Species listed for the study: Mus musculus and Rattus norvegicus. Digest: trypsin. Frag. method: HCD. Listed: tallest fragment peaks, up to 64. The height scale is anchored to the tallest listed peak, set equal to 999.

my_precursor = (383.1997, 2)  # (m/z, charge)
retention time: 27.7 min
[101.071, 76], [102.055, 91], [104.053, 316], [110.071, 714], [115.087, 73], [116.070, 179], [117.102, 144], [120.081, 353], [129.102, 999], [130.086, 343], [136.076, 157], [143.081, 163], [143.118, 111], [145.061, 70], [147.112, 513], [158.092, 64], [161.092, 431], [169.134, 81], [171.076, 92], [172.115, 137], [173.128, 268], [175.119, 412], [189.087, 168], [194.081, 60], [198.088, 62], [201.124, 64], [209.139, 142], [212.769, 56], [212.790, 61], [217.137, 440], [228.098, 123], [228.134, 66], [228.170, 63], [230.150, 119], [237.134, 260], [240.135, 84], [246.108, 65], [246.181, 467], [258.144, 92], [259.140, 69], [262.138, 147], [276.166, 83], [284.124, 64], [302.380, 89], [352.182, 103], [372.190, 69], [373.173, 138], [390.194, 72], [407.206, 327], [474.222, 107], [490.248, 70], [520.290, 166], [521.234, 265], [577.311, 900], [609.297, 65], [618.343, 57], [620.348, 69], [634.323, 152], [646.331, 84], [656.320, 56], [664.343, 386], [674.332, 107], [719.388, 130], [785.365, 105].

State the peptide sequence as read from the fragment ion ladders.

From precursor m/z 383.1997 and charge 2+, the neutral mass comes to 764.385 Da.

y fragments, read from the C-terminus, starting with one water and one proton (19.018):
y1 175.119: +156.101 = R
y2 276.166: +101.047 = T
y3 407.206: +131.040 = M
y4 520.290: +113.084 = L/I
y5 577.311: +57.021 = G
y6 664.343: +87.032 = S
Interval from the last y ion to the full peptide (MH+): 101.05 = T

From a start of one proton (1.007), the b ions read from the N-terminal end:
b2 189.087: +188.080 = a gap that may be G + M, or S + T (this step gives no order)
b3 246.108: +57.021 = G

The matched peptide reads TSGLMTR and has a calculated mass of 764.385 Da. Caveat: nothing in these steps tells L from I.

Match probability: 99%
Fragment matches:
imm M	104.05
y1-NH3	158.09
a2	161.09
b2-H2O	171.08
y1	175.12
b2	189.09
b3-H2O	228.10
internal SGL-H2O	240.14
b3	246.11
internal SGL	258.14
y2-NH3	259.14
y2	276.17
y3	407.21
y4	520.29
y5	577.31
y6-H2O	646.33
y6	664.34